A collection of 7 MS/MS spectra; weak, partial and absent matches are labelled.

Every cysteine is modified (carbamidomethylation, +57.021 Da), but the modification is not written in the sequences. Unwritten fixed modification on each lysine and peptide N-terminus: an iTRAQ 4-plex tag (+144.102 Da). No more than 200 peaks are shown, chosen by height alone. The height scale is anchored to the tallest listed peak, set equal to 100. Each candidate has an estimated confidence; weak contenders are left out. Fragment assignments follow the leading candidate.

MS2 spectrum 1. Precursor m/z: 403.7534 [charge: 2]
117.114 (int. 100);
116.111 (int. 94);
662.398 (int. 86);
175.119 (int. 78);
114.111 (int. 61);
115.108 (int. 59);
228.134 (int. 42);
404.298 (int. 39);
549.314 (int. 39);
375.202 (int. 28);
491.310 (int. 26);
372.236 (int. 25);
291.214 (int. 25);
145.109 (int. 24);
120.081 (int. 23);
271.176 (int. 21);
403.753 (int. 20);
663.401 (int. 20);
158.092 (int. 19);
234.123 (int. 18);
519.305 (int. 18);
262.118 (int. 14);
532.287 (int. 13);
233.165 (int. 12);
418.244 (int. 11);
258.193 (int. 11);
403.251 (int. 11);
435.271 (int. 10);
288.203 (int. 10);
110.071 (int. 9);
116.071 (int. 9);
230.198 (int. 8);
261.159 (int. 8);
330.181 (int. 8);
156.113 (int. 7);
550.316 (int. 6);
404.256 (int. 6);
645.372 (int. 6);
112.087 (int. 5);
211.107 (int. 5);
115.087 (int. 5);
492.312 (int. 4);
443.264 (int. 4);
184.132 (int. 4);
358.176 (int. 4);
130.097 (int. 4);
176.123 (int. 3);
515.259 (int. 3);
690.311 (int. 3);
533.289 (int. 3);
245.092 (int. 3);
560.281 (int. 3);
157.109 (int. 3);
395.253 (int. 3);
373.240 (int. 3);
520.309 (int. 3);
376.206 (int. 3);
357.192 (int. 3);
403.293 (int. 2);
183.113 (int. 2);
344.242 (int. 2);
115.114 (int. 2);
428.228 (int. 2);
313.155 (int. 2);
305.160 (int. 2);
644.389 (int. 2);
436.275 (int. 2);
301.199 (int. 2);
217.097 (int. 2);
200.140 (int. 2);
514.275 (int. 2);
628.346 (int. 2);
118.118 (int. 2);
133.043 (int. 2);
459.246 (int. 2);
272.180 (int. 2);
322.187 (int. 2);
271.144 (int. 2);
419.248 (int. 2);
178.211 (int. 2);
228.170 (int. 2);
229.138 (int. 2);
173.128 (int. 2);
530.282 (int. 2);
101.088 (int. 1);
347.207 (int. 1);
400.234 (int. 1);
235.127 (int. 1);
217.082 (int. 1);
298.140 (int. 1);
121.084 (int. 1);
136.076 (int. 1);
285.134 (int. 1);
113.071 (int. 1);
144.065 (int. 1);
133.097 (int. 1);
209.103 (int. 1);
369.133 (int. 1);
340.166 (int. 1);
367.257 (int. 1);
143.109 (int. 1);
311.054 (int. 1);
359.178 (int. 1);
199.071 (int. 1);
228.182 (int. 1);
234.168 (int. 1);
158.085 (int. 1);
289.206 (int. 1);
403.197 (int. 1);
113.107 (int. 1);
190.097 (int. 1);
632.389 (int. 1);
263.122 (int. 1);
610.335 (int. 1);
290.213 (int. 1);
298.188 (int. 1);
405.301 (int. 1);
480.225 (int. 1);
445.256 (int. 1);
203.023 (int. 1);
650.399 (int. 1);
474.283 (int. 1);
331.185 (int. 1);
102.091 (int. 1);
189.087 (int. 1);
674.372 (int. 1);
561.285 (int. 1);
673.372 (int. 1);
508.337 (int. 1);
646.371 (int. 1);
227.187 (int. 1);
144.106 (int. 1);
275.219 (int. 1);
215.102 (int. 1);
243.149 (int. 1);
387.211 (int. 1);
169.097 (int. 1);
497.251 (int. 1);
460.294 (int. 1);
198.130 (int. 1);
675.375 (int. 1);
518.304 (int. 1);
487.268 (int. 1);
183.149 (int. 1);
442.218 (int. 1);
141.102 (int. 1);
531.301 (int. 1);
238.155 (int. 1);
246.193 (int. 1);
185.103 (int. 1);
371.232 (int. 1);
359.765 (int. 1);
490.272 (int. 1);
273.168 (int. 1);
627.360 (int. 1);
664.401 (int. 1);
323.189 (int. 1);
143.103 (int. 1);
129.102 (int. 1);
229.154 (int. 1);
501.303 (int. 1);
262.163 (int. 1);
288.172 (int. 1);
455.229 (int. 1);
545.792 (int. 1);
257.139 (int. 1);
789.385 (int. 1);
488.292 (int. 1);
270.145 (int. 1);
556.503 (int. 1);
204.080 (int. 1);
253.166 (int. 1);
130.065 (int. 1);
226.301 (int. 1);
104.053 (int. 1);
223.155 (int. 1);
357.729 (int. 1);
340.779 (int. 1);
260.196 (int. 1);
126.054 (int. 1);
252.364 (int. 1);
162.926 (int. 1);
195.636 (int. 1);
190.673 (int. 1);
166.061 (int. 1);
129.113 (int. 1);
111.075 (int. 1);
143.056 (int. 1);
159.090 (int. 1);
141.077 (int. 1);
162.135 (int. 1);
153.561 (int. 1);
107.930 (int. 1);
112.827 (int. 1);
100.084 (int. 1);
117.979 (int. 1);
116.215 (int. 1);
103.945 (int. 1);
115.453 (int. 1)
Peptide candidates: unidentified

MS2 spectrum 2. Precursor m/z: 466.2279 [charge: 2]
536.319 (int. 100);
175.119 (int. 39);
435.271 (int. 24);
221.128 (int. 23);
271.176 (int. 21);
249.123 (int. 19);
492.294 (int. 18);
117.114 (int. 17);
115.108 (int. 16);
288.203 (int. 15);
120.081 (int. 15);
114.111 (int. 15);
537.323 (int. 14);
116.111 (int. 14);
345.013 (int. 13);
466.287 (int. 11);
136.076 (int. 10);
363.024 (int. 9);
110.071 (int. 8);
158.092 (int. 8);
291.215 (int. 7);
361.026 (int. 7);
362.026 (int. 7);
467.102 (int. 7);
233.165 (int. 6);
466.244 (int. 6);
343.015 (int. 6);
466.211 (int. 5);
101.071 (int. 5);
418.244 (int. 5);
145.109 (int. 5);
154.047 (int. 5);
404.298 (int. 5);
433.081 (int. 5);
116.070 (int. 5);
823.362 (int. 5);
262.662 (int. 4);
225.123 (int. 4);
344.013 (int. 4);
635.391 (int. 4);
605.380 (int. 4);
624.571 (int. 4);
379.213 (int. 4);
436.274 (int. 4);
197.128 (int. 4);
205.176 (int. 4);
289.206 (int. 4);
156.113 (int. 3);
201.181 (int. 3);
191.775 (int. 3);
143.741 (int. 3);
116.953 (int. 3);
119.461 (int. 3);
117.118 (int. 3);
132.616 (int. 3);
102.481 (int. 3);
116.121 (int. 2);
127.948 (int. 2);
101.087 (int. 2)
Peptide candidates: no reliable match

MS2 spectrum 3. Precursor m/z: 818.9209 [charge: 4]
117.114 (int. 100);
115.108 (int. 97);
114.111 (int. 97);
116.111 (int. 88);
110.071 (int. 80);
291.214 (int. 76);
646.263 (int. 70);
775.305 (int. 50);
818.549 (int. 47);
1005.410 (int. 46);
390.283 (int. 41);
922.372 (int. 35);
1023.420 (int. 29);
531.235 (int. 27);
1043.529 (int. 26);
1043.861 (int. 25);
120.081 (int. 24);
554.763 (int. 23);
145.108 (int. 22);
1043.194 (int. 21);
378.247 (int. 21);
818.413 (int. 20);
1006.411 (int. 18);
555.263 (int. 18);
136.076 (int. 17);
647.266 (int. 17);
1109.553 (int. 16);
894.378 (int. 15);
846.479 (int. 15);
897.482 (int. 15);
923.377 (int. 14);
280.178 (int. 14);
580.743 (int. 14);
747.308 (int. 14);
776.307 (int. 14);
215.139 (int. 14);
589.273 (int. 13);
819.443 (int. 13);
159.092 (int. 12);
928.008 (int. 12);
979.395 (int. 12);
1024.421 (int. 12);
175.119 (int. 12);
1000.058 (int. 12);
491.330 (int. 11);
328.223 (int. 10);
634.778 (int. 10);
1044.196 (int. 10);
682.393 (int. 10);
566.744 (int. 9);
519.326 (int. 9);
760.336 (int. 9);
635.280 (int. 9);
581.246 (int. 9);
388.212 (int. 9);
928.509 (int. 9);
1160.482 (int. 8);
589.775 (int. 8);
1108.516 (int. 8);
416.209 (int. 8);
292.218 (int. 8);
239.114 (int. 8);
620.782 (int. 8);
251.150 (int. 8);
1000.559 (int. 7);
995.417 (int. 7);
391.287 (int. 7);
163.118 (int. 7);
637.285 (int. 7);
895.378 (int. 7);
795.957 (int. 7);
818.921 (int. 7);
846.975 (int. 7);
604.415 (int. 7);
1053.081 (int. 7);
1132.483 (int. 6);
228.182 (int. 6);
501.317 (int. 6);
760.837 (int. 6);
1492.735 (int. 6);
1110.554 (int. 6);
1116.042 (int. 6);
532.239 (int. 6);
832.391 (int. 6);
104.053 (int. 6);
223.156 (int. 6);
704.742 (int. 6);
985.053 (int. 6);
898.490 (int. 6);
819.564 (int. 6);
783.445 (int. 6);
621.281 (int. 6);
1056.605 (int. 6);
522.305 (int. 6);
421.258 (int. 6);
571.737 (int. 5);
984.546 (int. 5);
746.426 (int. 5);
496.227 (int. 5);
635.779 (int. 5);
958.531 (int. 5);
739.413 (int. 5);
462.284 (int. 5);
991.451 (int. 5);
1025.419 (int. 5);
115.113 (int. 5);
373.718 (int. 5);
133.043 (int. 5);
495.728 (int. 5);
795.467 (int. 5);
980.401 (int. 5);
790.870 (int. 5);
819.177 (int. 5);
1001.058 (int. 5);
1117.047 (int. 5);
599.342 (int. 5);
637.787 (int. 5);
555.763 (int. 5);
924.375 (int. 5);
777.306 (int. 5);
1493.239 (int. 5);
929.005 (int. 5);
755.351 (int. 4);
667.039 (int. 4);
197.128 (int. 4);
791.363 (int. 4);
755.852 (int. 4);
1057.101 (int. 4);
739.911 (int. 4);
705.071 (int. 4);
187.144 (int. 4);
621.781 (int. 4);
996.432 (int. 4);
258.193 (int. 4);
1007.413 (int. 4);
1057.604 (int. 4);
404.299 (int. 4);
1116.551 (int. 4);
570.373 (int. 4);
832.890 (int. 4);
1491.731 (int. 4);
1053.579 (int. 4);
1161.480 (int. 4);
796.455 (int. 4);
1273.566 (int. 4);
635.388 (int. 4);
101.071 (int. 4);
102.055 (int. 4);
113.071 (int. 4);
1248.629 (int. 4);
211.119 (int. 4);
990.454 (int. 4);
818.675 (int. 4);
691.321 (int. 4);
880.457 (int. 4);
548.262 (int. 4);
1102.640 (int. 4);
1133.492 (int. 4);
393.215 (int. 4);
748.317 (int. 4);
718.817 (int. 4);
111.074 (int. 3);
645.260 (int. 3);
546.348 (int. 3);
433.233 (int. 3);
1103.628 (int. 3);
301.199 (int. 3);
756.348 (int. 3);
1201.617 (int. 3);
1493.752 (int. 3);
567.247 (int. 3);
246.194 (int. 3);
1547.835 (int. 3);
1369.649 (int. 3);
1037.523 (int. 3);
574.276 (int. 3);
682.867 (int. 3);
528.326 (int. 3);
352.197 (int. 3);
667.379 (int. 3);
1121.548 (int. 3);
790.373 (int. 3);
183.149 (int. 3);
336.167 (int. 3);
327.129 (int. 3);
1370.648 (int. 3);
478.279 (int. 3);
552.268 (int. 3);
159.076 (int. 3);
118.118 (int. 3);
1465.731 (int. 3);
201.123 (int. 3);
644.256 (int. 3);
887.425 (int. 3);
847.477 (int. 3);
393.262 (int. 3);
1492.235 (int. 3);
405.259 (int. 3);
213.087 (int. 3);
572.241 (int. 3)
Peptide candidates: none found

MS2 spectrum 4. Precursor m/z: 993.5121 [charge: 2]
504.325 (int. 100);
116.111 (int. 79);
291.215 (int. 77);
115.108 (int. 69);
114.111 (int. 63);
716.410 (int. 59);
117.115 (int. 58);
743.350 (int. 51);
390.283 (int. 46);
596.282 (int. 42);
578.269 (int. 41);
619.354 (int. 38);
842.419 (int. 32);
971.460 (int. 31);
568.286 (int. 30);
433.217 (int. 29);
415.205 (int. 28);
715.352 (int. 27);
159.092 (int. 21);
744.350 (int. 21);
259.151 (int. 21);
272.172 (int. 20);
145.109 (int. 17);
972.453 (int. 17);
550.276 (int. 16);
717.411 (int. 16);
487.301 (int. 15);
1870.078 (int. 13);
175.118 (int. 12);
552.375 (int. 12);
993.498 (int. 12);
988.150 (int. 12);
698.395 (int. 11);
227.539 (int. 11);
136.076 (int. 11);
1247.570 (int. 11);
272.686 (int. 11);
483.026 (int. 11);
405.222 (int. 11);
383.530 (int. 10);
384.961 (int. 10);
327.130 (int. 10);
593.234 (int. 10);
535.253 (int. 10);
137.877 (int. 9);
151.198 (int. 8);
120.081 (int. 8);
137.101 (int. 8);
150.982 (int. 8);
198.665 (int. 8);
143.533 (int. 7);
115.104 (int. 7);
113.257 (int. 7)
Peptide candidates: unassigned

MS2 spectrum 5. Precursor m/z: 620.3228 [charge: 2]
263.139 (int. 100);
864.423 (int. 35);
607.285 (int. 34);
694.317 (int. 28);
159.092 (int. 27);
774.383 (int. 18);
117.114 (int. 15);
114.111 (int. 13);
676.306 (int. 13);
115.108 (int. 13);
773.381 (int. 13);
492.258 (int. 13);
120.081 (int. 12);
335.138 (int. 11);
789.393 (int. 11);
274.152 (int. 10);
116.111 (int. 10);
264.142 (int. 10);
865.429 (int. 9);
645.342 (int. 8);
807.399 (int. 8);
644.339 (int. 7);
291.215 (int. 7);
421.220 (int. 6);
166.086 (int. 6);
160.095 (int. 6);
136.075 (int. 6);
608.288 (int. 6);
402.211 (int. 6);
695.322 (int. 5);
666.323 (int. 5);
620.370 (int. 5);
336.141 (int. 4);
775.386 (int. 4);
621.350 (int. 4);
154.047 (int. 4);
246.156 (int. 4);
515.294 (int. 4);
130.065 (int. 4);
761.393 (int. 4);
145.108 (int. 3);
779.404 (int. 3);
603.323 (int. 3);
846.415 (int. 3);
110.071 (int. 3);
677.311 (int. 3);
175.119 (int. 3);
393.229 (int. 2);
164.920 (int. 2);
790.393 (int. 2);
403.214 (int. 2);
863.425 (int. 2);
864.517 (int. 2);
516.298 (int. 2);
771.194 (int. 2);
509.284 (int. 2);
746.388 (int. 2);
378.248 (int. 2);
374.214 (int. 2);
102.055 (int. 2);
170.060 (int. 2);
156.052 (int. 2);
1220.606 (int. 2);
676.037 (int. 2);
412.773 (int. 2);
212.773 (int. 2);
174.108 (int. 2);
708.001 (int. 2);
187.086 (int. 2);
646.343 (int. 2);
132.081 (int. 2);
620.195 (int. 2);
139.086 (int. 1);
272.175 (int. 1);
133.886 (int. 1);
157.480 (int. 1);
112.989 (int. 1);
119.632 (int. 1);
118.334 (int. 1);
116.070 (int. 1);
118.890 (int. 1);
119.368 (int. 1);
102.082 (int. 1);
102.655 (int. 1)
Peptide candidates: no peptide assigned

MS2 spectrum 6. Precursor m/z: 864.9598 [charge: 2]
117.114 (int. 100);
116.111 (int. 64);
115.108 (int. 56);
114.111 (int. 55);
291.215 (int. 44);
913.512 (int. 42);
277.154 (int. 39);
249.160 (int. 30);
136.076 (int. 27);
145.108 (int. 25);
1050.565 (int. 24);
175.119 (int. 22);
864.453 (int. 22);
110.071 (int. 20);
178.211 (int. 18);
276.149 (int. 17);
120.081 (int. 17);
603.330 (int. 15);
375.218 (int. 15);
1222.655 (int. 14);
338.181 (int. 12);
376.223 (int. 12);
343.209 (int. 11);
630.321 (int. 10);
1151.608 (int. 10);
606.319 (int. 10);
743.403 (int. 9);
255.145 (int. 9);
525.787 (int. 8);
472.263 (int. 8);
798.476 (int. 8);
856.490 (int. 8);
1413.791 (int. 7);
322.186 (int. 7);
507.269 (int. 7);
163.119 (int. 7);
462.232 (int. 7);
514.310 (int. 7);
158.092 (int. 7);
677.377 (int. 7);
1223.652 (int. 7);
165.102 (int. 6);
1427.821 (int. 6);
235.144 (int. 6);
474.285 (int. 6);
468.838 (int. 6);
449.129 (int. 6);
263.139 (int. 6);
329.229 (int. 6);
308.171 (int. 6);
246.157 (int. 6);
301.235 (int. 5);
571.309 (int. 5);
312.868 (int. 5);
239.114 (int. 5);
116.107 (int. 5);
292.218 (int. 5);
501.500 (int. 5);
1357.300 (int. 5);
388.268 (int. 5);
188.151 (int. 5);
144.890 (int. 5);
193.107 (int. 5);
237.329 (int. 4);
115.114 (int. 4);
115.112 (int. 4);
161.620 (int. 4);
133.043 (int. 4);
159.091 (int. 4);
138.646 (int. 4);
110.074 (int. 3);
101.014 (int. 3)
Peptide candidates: none found

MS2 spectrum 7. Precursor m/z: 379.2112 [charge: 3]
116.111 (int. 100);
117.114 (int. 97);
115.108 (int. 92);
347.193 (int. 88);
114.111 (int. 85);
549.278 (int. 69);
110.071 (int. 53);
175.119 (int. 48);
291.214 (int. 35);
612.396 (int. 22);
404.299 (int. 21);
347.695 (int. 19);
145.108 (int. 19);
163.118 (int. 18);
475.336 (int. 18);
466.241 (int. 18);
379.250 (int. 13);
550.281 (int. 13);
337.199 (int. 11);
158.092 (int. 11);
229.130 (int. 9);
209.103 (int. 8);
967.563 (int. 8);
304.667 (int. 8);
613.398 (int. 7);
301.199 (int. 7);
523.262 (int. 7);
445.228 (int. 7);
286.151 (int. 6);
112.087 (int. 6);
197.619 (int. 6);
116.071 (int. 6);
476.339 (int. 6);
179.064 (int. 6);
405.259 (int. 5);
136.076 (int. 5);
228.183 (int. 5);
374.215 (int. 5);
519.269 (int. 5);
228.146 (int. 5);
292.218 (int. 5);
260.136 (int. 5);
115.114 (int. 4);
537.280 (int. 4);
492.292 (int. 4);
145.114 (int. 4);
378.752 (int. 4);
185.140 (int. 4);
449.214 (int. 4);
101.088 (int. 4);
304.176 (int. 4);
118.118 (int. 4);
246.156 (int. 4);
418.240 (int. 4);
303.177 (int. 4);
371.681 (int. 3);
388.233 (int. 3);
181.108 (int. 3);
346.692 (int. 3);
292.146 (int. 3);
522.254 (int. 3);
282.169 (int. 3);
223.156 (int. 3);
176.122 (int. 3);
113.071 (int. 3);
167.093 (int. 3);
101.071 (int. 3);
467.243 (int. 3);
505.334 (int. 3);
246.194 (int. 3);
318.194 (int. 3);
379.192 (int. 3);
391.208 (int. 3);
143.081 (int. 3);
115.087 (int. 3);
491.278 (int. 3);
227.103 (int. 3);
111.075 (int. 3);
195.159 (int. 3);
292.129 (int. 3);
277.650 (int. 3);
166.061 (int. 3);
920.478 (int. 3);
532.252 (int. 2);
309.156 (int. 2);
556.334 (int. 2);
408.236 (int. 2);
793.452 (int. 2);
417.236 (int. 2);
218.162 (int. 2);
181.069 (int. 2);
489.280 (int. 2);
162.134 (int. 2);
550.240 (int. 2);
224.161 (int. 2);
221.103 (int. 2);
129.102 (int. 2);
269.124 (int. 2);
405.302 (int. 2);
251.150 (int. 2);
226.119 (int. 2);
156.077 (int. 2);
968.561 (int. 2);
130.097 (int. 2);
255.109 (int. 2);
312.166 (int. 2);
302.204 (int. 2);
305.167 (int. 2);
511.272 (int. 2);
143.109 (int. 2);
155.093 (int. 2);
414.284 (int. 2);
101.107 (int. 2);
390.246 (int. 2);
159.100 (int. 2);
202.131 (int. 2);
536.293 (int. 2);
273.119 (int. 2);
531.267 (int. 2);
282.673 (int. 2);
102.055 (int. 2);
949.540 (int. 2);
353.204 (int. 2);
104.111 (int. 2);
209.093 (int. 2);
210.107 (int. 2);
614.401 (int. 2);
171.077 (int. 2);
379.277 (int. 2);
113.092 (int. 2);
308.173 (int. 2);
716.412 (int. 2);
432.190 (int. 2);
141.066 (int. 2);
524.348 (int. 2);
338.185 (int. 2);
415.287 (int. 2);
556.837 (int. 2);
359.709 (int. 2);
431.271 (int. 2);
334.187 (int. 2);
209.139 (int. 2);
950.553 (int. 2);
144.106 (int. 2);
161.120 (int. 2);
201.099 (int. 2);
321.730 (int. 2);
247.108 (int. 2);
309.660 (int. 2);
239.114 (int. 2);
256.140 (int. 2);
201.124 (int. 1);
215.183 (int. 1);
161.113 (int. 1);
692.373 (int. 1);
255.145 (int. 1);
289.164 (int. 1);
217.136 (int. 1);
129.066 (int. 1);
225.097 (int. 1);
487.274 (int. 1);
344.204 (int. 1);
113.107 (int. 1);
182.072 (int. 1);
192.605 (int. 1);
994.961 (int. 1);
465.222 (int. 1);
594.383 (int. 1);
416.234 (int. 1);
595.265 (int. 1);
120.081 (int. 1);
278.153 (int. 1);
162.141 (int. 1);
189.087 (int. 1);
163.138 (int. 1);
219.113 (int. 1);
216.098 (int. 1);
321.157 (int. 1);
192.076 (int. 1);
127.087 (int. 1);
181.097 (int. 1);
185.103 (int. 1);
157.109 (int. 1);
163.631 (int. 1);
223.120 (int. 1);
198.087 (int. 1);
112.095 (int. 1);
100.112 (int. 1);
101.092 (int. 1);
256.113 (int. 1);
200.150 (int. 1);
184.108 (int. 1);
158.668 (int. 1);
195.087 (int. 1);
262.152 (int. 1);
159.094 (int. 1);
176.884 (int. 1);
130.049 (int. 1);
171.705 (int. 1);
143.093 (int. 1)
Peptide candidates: not identified

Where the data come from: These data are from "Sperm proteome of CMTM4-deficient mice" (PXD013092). Sample origin: Mus musculus. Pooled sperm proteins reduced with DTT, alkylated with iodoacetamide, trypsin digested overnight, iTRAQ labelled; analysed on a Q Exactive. Experimental condition: material: sperm; itraq mix: Cmtm4 knockout and wild type. Digestion was done with trypsin. Analysis was carried out on Q Exactive.